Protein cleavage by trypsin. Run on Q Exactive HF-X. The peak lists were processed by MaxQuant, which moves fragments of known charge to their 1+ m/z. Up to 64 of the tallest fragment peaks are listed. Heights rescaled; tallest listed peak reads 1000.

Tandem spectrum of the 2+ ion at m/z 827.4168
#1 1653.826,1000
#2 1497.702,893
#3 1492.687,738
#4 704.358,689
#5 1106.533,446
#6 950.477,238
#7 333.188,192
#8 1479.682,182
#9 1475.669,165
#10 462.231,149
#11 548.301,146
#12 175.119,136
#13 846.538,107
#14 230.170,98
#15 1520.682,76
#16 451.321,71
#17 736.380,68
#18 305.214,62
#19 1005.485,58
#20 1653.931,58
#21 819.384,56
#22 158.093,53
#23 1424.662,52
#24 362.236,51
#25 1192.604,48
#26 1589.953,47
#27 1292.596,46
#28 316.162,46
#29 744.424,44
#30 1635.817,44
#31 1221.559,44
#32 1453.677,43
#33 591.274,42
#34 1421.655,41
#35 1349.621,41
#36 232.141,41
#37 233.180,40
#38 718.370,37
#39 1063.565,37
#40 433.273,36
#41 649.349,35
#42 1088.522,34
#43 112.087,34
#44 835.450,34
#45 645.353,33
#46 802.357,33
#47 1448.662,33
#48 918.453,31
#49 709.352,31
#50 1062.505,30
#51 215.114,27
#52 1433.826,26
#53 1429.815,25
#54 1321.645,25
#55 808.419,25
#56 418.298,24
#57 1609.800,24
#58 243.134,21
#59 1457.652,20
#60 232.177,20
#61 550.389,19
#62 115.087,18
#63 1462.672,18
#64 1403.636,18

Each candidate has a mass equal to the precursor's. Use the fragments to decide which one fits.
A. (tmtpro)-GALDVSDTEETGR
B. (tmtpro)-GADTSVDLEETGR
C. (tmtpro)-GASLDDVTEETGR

Option: B; peptide: (tmtpro)-GADTSVDLEETGR. b and y ions matched in the spectrum: 12 for A, 22 for B and 12 for C.

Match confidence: 99%
Marked peaks:
immonium R-NH3	112.087
y1-NH3	158.093
y1	175.119
y2-NH3	215.114
y2	232.141
internal-LE	243.134
intact tag	305.214
y3-NH3	316.162
y3	333.188
b1	362.236
b2	433.273
y4	462.231
b3	548.301
y5	591.274
b4	649.349
y6	704.358
b5-H2O	718.370
b5	736.380
y7-NH3	802.357
y7	819.384
b6	835.450
y8	918.453
b7	950.477
y9	1005.485
b8	1063.565
y10-H2O	1088.522
y10	1106.533
b9	1192.604
y11	1221.559
y12	1292.596
b10	1321.645
precursor	1653.826